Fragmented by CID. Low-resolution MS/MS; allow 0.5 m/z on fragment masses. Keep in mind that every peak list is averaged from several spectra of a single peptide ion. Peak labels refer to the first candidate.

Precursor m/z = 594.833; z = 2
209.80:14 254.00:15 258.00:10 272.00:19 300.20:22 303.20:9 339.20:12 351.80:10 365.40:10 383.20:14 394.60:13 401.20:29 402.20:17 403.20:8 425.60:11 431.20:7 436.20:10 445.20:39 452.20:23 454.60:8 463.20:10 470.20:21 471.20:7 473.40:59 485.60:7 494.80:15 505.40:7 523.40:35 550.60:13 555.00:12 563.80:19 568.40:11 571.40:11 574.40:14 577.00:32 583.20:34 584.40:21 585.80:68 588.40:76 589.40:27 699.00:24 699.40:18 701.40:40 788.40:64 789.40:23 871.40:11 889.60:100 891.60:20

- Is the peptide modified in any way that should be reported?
  Yes (acetylation on the N-terminus).

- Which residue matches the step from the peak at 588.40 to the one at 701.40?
  Measured gap 113.00 versus residue mass 113.08: a match to leucine or isoleucine (L/I).

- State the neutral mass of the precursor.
  By the relation M = (m/z − 1.00728) × 2, M is 1187.651 Da.

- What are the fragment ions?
  272.00 is a3, 300.20 is b3, 303.20 is y2, 383.20 is b4-18, 401.20 is b4, 445.20 is y8(2+), 470.20 is b5-18, 471.20 is b5-18 13C, 473.40 is y4, 494.80 is y9(2+), 523.40 is y10(2+), 571.40 is y5-17, 585.80 is parent-18(2+), 588.40 is y5, 589.40 is y5 13C, 701.40 is y6, 788.40 is y7, 789.40 is y7 13C, 889.60 is y8

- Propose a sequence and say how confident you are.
  [Acetyl]-TGVTSLDAVKR
Assignment confidence: 0.99